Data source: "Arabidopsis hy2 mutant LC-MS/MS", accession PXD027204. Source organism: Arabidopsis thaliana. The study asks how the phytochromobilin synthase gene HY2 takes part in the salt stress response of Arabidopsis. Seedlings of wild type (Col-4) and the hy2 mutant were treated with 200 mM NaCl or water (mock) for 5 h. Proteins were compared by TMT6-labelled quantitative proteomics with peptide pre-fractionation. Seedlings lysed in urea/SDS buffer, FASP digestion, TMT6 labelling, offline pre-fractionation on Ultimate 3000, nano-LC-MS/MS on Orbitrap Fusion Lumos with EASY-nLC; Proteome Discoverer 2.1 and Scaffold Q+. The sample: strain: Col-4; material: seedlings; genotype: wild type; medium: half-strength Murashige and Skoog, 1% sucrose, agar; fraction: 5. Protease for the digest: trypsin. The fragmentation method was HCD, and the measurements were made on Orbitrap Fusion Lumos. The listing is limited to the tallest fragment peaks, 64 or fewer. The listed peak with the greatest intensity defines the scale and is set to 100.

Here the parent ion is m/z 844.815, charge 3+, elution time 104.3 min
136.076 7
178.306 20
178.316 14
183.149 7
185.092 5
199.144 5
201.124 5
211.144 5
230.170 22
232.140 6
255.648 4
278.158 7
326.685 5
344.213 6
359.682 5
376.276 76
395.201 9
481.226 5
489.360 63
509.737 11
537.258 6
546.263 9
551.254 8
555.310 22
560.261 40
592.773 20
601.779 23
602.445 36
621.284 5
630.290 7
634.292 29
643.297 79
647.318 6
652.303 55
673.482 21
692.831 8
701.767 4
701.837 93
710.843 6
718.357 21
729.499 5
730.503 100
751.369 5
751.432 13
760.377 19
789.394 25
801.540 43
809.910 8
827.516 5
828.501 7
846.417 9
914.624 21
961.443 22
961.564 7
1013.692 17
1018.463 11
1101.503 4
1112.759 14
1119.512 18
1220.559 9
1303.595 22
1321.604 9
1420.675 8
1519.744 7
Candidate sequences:
- (+229.16)-SQDSAAGDGTTTVVVIAGALLK(+229.16) 99%
PTMs: a TMT 6/10/11-plex tag on the N-terminus and a TMT 6/10/11-plex tag on K22
Chemical formula: C104[13C]8H192N26[15N]2O37
Theoretical neutral mass: 2531.4212 Da
Bonds covered: 18 of 21
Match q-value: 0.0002
Observed mass: 2531.423 Da
Stretches of unproven order: S1-S4
Peak assignments: [(730.503, "y5"), (376.276, "y1"), (489.360, "y2"), (801.540, "y6"), (602.445, "y3"), (789.394, "b6"), (961.443, "b8"), (1303.595, "b12-H2O"), (230.170, "whole tag"), (718.357, "b5"), (673.482, "y4"), (914.624, "y7"), (1119.512, "b10"), (1013.692, "y8"), (1112.759, "y9"), (1018.463, "b9"), (1321.604, "b12"), (1220.559, "b11"), (846.417, "b7"), (1420.675, "b13"), (1519.744, "b14"), (630.290, "b4-NH3"), (647.318, "b4"), (201.124, "int(TV)"), (199.144, "int(VV)"), (1101.503, "b10-H2O")]